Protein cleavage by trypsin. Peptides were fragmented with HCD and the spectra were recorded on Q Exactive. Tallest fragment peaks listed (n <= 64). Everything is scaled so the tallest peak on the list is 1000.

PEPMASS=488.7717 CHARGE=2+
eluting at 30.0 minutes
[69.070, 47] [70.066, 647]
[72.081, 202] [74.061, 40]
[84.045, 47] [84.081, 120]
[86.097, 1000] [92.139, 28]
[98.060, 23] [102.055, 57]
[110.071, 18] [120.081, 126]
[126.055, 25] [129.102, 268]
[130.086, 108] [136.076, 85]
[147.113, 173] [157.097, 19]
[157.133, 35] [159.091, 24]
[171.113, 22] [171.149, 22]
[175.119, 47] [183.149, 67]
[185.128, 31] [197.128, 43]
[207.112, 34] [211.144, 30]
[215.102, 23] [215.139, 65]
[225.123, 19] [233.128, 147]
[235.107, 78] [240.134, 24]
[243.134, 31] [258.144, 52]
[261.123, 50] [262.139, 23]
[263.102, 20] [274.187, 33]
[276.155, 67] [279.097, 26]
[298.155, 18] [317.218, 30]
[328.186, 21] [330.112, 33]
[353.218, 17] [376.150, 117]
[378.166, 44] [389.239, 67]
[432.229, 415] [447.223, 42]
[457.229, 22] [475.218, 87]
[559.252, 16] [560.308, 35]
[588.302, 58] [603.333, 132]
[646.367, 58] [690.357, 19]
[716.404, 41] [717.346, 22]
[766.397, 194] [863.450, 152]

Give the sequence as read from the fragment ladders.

The neutral mass is 975.529 Da for the 2+ precursor at m/z 488.7717.

Beginning at water plus a proton (19.018), read the y ions from the C-terminus:
y1 147.113: +128.095 = K
y2 276.155: +129.042 = E
y3 389.239: +113.084 = L/I
y5 603.333: +214.094 = a gap that may be D + V (this step gives no order)
y6 766.397: +163.064 = Y
y7 863.450: +97.053 = P
From the final y ion to the full peptide (MH+): 113.09 = L/I

The b ions, taken from the N-terminus, build up from a proton (1.007):
b2 211.144: +210.137 = a gap that may be L/I + P (this step gives no order)
b? 588.302: +377.158 = a gap, left open
The gap from the last b ion to the whole peptide (MH+, less water) is 370.22, which corresponds to a gap, left open

Partial sequence: LPY(214.094 Da)LEK. L stands for leucine or isoleucine, which have the same mass.

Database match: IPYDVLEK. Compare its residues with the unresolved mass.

The gap of 214.094 is DV, calculated 214.095.
Total: 975.528 Da calculated, 975.529 Da from the precursor.

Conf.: almost certain
What each peak is: imm L/I (86.097); imm P (70.066); y7^2 (432.229); y1-H2O (129.102); imm V (72.081); y6 (766.397); y1 (147.113); y7 (863.450); int(PY-CO) (233.128); y5 (603.333); imm K-NH3 (84.081); int(PYD) (376.150); y1-NH3 (130.086); int(PYDV) (475.218); imm Y (136.076); a2 (183.149); y3 (389.239); y2 (276.155); int(LE-CO) (215.139); b5 (588.302); imm E (102.055); y2-H2O (258.144); int(PY) (261.123); imm E-H2O (84.045); int(YDV) (378.166); a5 (560.308); int(LE) (243.134); b2 (211.144); int(YD) (279.097); int(DV) (215.102); int(PYDVLE) (717.346); int(DVLE) (457.229); int(DVL) (328.186); int(LE-H2O) (225.123)